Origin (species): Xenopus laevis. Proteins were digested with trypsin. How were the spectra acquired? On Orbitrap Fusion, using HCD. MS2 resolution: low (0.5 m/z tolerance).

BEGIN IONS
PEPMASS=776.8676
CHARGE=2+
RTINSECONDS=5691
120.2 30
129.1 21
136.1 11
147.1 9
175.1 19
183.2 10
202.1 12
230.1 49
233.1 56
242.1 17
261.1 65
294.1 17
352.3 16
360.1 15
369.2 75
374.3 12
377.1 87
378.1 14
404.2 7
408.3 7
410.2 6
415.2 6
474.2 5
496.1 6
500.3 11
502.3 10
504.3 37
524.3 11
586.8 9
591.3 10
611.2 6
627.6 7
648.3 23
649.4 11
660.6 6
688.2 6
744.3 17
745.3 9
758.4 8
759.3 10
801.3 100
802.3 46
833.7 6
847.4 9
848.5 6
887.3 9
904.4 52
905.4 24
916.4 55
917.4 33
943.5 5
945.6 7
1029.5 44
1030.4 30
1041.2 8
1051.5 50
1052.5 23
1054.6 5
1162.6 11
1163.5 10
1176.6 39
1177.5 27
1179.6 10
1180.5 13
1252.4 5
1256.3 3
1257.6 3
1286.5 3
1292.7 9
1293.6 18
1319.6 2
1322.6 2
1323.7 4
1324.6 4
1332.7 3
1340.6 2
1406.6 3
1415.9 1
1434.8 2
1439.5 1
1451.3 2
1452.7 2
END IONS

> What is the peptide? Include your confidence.
NDFFLDGPFMPPR (0.99)

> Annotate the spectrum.
801.3: y7+
377.1: b3+
369.2: y3+
916.4: y8+
230.1: b2+
802.3: y7+ 13C
1029.5: y9+
1176.6: y10+
917.4: y8+ 13C
1030.4: y9+ 13C
120.2: Imm-F
1177.5: y10+ 13C
175.1: y1+
744.3: y6+
360.1: b3-NH3+
378.1: b3+ 13C
202.1: a2+
500.3: y4+
524.3: b4+
745.3: y6+ 13C
496.1: a4+
1323.7: y11+
1324.6: y11+ 13C

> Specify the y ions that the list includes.
y1, y3, y4, y6, y7, y8, y9, y10 and y11.

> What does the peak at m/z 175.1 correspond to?
What appears at m/z 175.1 is y1+, namely the last residue (R), charge 1+.

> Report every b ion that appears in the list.
b2, b3 and b4.